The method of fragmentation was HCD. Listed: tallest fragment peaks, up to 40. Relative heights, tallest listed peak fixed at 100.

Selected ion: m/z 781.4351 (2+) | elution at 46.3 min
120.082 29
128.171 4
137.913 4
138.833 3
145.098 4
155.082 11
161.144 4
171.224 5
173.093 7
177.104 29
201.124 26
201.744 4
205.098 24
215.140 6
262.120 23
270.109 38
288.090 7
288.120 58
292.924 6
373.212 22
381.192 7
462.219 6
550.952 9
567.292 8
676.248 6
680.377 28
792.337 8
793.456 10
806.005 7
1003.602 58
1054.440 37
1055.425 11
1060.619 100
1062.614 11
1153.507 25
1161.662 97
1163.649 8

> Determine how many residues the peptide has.
Its length is 14 residues.

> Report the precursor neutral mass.
M = (m/z − 1.00728) × 2 = 1560.856 Da.

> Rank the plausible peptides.
ATDITGPIILQTYR
Match probability: 0.99

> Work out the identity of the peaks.
- a2, 145.098
- b2-H2O, 155.082
- b2, 173.093
- int(IT), 215.140
- b3-H2O, 270.109
- b3, 288.120
- y4, 567.292
- y5, 680.377
- y6, 793.456
- y8, 1003.602
- y9, 1060.619
- y10, 1161.662

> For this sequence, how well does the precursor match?
The theoretical value, m/z 781.4329, yields a relative error of +2.9 ppm.

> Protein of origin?
Putative neutrophil cytosol factor 1B (NCF1B, A6NI72), residues 150 to 163; number of other genes with the same peptide: 2.

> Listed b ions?
b2 and b3.

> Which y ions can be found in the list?
y4, y5, y6, y8, y9 and y10.